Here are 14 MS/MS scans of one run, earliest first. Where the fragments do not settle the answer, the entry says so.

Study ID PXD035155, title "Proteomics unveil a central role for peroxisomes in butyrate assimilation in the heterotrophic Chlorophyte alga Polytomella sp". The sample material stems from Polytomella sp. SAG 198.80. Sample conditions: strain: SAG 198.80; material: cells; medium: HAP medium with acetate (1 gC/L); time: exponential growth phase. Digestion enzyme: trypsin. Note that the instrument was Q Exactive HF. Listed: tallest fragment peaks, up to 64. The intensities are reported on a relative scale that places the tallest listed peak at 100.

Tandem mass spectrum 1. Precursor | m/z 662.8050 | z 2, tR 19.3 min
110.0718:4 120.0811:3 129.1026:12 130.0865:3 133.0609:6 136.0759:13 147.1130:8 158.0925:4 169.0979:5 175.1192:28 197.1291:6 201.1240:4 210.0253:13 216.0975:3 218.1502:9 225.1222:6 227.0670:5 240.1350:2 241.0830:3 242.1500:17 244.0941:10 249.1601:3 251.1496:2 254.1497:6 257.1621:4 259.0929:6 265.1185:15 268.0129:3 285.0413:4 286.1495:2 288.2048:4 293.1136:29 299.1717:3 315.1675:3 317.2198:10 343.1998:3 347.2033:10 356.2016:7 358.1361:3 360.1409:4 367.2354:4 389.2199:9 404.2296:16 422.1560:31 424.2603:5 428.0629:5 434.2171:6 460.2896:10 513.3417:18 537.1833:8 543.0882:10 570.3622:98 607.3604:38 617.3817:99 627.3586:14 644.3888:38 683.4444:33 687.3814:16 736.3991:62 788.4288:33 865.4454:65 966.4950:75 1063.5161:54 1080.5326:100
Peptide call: DQNTEEFITAR at M+1
How sure: 99%
Elemental formula: C55H86N16O22
Theoretical neutral mass: 1322.6103 Da
Share of listed intensity explained: 43%
Cleavages seen: 8 of 10
Explained peaks: imm F = 120.0811, y1-NH3 = 158.0925, y1 = 175.1192, a2 = 216.0975, b2-NH3 = 227.0670, internal EE-H2O = 241.0830, b2 = 244.0941, internal EE = 259.0929, y3 = 347.2033, b3 = 358.1361, internal TEE = 360.1409, y4 = 460.2896, y5 = 607.3604, y6 = 736.3991, y7 = 865.4454, y8 = 966.4950, y9-NH3 = 1063.5161, y9 = 1080.5326

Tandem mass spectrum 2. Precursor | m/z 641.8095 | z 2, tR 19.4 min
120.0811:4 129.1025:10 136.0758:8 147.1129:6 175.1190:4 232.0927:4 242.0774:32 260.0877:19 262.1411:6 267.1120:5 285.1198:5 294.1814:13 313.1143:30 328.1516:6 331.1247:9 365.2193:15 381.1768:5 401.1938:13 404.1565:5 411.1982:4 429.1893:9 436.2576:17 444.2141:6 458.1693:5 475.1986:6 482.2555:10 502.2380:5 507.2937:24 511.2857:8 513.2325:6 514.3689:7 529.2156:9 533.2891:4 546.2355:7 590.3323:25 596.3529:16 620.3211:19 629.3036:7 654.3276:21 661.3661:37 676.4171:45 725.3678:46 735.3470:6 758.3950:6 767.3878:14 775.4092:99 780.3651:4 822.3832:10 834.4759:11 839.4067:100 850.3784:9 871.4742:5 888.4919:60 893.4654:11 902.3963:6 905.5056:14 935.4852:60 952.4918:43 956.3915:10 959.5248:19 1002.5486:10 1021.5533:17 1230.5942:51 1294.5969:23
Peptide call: N[Deamidated]GSALNAM[Oxidation]AAAFK
How sure: 99%
Elemental formula: C54H87N15O19S
Theoretical neutral mass: 1281.6023 Da
Share of listed intensity explained: 56%
Cleavages seen: 10 of 12
Explained peaks: imm F = 120.0811, y1-H2O = 129.1025, y1 = 147.1129, a3 = 232.0927, b3-H2O = 242.0774, b3 = 260.0877, y2 = 294.1814, b4-H2O = 313.1143, b4 = 331.1247, y3 = 365.2193, y4 = 436.2576, b5 = 444.2141, y5 = 507.2937, y6-CH4SO = 590.3323, y6 = 654.3276, y7-CH4SO = 661.3661, y7 = 725.3678, y8-CH4SO = 775.4092, y8-NH3 = 822.3832, y8 = 839.4067, y9-CH4SO = 888.4919, y9 = 952.4918

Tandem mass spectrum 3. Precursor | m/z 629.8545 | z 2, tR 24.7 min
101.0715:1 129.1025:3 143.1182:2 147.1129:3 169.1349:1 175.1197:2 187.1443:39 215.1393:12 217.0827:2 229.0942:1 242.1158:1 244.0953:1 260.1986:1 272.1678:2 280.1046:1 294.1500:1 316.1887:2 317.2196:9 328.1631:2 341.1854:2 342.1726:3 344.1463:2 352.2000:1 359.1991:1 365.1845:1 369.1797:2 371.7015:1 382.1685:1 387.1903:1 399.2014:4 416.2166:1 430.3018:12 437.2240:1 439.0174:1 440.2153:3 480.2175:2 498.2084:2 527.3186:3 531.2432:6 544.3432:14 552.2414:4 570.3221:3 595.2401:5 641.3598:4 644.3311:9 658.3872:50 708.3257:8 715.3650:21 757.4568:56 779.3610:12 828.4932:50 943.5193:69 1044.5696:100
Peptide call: TLTN[Deamidated]AVNNLGLK
How sure: 99%
Elemental formula: C54H95N15O19
Theoretical neutral mass: 1257.6929 Da
Share of listed intensity explained: 85%
Cleavages seen: 10 of 11
Explained peaks: y1-H2O = 129.1025, y1 = 147.1129, a2 = 187.1443, b2 = 215.1393, internal TN[Deamidated] = 217.0827, internal NN = 229.0942, y2 = 260.1986, b3 = 316.1887, y3 = 317.2196, internal VNN = 328.1631, internal TN[Deamidated]AV = 387.1903, internal AVNN = 399.2014, y4 = 430.3018, y5-NH3 = 527.3186, y5 = 544.3432, y11-H2O²⁺ = 570.3221, y6-NH3 = 641.3598, y6 = 658.3872, b7 = 715.3650, y7 = 757.4568, y8 = 828.4932, y9 = 943.5193, y10 = 1044.5696

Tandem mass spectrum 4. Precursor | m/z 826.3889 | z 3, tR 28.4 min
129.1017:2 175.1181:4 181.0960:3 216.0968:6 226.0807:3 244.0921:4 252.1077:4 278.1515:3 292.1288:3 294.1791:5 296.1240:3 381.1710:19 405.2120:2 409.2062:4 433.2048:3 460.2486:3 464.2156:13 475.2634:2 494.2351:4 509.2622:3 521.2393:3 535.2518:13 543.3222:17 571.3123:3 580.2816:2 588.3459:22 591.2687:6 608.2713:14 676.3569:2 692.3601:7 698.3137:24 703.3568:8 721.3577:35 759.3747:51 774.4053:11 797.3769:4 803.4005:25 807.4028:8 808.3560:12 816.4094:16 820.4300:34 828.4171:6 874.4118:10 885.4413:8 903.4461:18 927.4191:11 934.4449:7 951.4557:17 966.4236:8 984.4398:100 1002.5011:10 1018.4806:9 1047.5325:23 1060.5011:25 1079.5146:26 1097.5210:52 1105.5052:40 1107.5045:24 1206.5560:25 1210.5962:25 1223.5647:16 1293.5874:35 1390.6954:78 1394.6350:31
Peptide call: NHEINLVMMTSTSDEADLRDGK at M+1
How sure: 99%
Elemental formula: C100H166N30O39S2
Theoretical neutral mass: 2475.1370 Da
Share of listed intensity explained: 38%
Cleavages seen: 16 of 21
Explained peaks: y1-H2O = 129.1017, b2 = 252.1077, b5-NH3²⁺ = 296.1240, y4 = 475.2634, b4 = 494.2351, y5-NH3 = 571.3123, a5 = 580.2816, y5 = 588.3459, b5 = 608.2713, b6-H2O = 703.3568, b6 = 721.3577, y7 = 774.4053, b7-NH3 = 803.4005, b7 = 820.4300, y8-H2O = 885.4413, y8 = 903.4461, b8-NH3 = 934.4449, b8 = 951.4557, y9 = 1018.4806, b19²⁺ = 1079.5146, y10 = 1105.5052, y11 = 1206.5560, y12 = 1293.5874, y13 = 1394.6350

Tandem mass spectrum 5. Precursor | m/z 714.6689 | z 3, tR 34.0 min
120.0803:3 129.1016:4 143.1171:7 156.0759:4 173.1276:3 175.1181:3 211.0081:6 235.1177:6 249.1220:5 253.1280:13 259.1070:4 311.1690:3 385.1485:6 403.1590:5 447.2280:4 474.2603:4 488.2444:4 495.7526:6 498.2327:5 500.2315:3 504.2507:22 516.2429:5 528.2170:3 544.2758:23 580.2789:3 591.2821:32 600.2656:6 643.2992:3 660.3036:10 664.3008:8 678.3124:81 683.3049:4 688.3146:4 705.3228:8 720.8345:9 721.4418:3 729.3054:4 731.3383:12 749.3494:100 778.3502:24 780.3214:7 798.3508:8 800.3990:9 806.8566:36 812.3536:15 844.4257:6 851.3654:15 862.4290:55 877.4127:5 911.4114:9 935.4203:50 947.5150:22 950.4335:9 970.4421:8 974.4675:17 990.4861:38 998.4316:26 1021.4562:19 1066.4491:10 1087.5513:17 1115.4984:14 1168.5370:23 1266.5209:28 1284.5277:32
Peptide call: AVGEGQVHGDAFPVNFYTPH
How sure: 90%
Elemental formula: C98H136N26O29
Theoretical neutral mass: 2140.9967 Da
Share of listed intensity explained: 16%
Cleavages seen: 8 of 19
Cleavage: one end was not made by the enzyme
Explained peaks: imm F = 120.0803, a2 = 143.1171, y1 = 156.0759, y2-H2O = 235.1177, y2 = 253.1280, y5 = 664.3008, b15-NH3²⁺ = 731.3383, y6 = 778.3502, y7 = 877.4127, b10 = 950.4335, y8 = 974.4675, b11 = 1021.4562, b12 = 1168.5370

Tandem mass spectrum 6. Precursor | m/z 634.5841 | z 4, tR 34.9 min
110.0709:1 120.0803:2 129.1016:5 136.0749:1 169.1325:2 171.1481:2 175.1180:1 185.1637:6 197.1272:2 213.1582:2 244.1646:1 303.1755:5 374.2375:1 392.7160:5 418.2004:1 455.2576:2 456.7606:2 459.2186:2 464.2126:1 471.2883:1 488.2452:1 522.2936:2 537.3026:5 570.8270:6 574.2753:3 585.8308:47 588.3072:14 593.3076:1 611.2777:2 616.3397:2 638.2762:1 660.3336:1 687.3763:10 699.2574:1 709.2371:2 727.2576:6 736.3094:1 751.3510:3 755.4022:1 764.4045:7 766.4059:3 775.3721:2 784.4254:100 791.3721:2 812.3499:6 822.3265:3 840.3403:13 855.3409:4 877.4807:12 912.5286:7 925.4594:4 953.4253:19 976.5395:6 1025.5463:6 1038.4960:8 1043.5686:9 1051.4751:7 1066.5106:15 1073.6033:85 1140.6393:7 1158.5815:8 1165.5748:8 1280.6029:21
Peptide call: no confident match

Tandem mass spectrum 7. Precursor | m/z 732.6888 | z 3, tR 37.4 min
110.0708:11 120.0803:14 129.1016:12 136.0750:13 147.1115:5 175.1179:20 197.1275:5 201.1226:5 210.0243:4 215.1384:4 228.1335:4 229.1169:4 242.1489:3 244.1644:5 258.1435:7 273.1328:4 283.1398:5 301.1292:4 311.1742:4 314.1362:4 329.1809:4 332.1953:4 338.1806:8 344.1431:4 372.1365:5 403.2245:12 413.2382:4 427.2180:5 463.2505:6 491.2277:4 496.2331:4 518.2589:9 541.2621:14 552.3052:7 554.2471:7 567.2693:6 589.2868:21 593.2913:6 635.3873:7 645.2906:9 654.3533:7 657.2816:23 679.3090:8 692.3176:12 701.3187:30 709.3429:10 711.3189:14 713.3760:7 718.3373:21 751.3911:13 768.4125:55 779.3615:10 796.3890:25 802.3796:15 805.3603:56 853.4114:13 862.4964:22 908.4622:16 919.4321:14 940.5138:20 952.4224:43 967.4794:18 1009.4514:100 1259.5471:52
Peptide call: KVPSELNPASYGFSEADLDR at M+1
How sure: 99%
Elemental formula: C96H147N25O34
Theoretical neutral mass: 2194.0542 Da
Share of listed intensity explained: 59%
Cleavages seen: 10 of 19
Explained peaks: imm F = 120.0803, imm Y = 136.0750, y1 = 175.1179, internal VP = 197.1275, internal DL-CO = 201.1226, internal LN = 228.1335, internal DL = 229.1169, internal NPA = 283.1398, internal DLD = 344.1431, y3 = 403.2245, internal PSEL = 427.2180, y9-H2O²⁺ = 496.2331, y4 = 518.2589, y5 = 589.2868, y12-NH3²⁺ = 657.2816, y6-NH3 = 701.3187, y6 = 718.3373, b7-NH3 = 751.3911, b7 = 768.4125, y7 = 805.3603, y8 = 952.4224, y9 = 1009.4514, y11 = 1259.5471

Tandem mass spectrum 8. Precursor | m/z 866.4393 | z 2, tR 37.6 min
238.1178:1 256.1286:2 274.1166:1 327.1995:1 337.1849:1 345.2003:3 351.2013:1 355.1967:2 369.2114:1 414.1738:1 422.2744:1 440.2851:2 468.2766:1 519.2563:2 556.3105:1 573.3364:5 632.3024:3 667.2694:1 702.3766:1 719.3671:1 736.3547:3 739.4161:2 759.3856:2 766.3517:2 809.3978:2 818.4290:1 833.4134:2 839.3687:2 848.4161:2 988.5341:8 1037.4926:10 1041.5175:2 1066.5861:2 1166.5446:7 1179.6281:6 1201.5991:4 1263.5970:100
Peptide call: IPGTVPEGFMEPSTLR at M+1
How sure: 99%
Elemental formula: C77H123N19O24S
Theoretical neutral mass: 1729.8709 Da
Share of listed intensity explained: 70%
Cleavages seen: 8 of 15
Explained peaks: internal PGT-H2O = 238.1178, internal PGT = 256.1286, b4-H2O = 351.2013, internal PGTV = 355.1967, b4 = 369.2114, a5 = 440.2851, b5 = 468.2766, y9²⁺ = 519.2563, y5-NH3 = 556.3105, y5 = 573.3364, y11²⁺ = 632.3024, y6 = 702.3766, y15²⁺ = 809.3978, y7 = 833.4134, y10 = 1166.5446, y11 = 1263.5970

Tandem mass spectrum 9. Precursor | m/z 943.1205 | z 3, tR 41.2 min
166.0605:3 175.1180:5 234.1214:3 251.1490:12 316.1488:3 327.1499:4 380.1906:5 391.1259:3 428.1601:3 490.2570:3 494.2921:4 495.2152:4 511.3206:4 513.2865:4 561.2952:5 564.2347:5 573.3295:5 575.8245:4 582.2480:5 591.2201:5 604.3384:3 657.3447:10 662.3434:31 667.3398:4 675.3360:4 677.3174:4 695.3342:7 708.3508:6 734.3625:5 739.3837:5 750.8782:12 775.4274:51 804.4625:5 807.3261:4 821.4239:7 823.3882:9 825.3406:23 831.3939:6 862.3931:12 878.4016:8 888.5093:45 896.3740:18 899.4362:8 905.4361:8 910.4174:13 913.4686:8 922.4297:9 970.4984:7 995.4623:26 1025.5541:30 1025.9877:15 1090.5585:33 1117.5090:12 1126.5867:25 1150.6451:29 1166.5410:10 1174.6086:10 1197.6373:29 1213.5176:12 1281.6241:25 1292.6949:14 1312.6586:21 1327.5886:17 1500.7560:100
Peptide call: IHEDSIQDM[Oxidation]QISTDATHLITASLDR at M+1
How sure: 95%
Elemental formula: C117H192N34O45S
Theoretical neutral mass: 2825.3502 Da
Share of listed intensity explained: 40%
Cleavages seen: 15 of 24
Explained peaks: y1 = 175.1180, b2 = 251.1490, internal DSI = 316.1488, b3 = 380.1906, internal QDM[Oxidation] = 391.1259, y4 = 490.2570, b4 = 495.2152, y9²⁺ = 513.2865, y5 = 561.2952, b5-H2O = 564.2347, b5 = 582.2480, y6 = 662.3434, a6 = 667.3398, b6-H2O = 677.3174, b6 = 695.3342, y14²⁺ = 750.8782, y7 = 775.4274, b7 = 823.3882, y8 = 888.5093, b10 = 1213.5176, y14 = 1500.7560

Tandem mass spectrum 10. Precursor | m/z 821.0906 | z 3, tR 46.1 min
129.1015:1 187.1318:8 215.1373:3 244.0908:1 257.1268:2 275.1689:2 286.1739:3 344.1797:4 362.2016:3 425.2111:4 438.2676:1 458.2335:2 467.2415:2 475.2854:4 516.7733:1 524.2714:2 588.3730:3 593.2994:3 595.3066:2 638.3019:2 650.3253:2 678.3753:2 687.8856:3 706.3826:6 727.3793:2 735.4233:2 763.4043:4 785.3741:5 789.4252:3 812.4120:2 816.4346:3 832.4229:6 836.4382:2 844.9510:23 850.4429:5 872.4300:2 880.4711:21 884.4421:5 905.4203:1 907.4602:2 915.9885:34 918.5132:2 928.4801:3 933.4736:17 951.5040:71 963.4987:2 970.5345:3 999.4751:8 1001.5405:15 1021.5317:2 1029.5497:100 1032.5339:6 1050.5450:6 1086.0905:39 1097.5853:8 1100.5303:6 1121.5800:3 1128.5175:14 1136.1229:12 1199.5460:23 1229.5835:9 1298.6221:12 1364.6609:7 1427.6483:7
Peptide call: AVTTLHFFAGQPLLMSAGADNAVK at M+2
How sure: 35%
Next best: AVTTLHFFAGQ[Deamidated]PLLMSAGADNAVK at M+1 (confidence 15%)
A deamidated peptide is hard to tell from a heavier isotope of the unmodified one.
Explained peaks for the leading candidate: y1-H2O = 129.1015, y12²⁺ = 595.3066, y8-H2O = 727.3793, y9 = 832.4229, y17-H2O²⁺ = 836.4382

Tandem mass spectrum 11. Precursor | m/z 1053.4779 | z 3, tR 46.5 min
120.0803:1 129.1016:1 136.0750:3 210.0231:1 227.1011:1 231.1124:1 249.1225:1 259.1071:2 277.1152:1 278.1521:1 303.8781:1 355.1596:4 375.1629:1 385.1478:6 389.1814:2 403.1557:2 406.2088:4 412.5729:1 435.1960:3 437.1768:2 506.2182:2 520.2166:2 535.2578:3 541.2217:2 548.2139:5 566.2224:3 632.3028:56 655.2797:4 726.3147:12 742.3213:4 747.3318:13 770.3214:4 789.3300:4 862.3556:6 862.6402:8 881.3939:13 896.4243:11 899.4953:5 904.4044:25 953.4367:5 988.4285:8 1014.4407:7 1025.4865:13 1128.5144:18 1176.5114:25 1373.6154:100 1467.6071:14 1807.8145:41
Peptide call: EFGSYFGIGVAGYPEAHPDSIVDDPEQMK at M+3
How sure: 90%
Elemental formula: C142H203N33O47S
Theoretical neutral mass: 3154.4230 Da
Share of listed intensity explained: 67%
Cleavages seen: 10 of 28
Explained peaks: imm F = 120.0803, y1-H2O = 129.1016, imm Y = 136.0750, internal PE = 227.1011, a2 = 249.1225, b2-H2O = 259.1071, b2 = 277.1152, y2 = 278.1521, internal PEQ = 355.1596, y3-NH3 = 389.1814, b4-H2O = 403.1557, y3 = 406.2088, internal PEAH = 435.1960, internal HPDS = 437.1768, y4 = 535.2578, b5-H2O = 566.2224, y5 = 632.3028, y6 = 747.3318, b7-H2O = 770.3214, y7 = 862.3556, y16²⁺ = 904.4044, y18²⁺ = 1014.4407, b11 = 1128.5144, y12 = 1373.6154, y16 = 1807.8145

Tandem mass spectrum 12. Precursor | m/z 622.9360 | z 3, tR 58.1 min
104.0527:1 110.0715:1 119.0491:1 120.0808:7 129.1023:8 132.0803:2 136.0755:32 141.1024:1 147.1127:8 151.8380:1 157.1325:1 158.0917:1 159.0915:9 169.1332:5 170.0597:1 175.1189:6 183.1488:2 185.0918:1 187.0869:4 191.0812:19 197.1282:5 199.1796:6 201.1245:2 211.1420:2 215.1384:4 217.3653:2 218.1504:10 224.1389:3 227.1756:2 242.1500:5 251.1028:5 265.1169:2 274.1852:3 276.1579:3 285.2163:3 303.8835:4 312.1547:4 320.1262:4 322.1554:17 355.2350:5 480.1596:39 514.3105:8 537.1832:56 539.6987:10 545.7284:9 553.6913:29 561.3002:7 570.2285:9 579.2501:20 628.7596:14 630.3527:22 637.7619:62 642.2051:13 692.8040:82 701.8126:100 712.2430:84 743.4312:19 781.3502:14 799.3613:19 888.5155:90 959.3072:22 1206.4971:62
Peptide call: YWDPVYEDAMDLIAK, carrying a calcium ion in place of two protons (+37.947 Da) at an undetermined site
How sure: 40%
Explained peaks: imm M = 104.0527, y1-H2O = 129.1023, imm Y = 136.0755, y1 = 147.1127, imm W = 159.0915, y2-NH3 = 201.1245, y2 = 218.1504, internal DPV = 312.1547, a2 = 322.1554, y12-H2O²⁺ = 692.8040, y12²⁺ = 701.8126, y7-H2O = 781.3502, y7 = 799.3613, y10 = 1206.4971

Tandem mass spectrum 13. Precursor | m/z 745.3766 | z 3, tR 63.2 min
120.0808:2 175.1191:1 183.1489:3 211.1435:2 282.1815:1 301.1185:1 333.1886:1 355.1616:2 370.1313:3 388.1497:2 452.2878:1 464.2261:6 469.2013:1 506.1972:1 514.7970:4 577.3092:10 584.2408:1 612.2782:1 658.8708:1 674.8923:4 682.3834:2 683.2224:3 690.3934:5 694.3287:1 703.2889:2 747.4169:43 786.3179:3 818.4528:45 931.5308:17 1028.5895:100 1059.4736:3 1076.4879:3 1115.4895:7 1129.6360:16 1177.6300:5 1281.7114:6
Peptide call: N[Deamidated]GQSVDTTMGLTPLAGLIMGTR
How sure: 95%
Elemental formula: C93H160N26O33S2
Theoretical neutral mass: 2233.1083 Da
Share of listed intensity explained: 88%
Cleavages seen: 13 of 21
Explained peaks: y1 = 175.1191, internal PL-CO = 183.1489, internal PL = 211.1435, internal PLA = 282.1815, b3 = 301.1185, y3 = 333.1886, b4-H2O = 370.1313, b4 = 388.1497, internal PLAGL = 452.2878, y4 = 464.2261, b5-H2O = 469.2013, y10²⁺ = 514.7970, y5 = 577.3092, y6 = 690.3934, b7 = 703.2889, y7 = 747.4169, b8-H2O = 786.3179, y8 = 818.4528, y9 = 931.5308, y10 = 1028.5895, y11 = 1129.6360, y13-H2O = 1281.7114

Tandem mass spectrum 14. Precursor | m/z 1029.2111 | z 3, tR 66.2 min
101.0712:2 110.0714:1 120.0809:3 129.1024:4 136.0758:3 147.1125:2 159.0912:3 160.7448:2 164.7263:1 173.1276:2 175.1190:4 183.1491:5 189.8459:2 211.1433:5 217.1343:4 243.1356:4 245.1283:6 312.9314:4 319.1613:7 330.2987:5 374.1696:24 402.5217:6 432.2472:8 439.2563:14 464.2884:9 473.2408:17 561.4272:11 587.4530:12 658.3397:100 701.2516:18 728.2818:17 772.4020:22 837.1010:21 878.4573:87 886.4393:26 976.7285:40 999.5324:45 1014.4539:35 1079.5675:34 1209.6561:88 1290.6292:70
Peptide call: AKYGVEDEWVLPFEVIPIIDIPELGDK at M+1
How sure: 90%
Elemental formula: C146H222N30O43
Theoretical neutral mass: 3083.6107 Da
Share of listed intensity explained: 57%
Cleavages seen: 8 of 26
Explained peaks: imm F = 120.0809, y1-H2O = 129.1024, imm Y = 136.0758, y1 = 147.1125, imm W = 159.0912, internal LP-CO = 183.1491, internal LP = 211.1433, internal PF-CO = 217.1343, internal EL = 243.1356, internal PF = 245.1283, y3 = 319.1613, internal PFE = 374.1696, y4 = 432.2472, internal EVIP = 439.2563, internal PFEV = 473.2408, y6 = 658.3397, y8 = 886.4393, y9 = 999.5324, y11 = 1209.6561, b11 = 1290.6292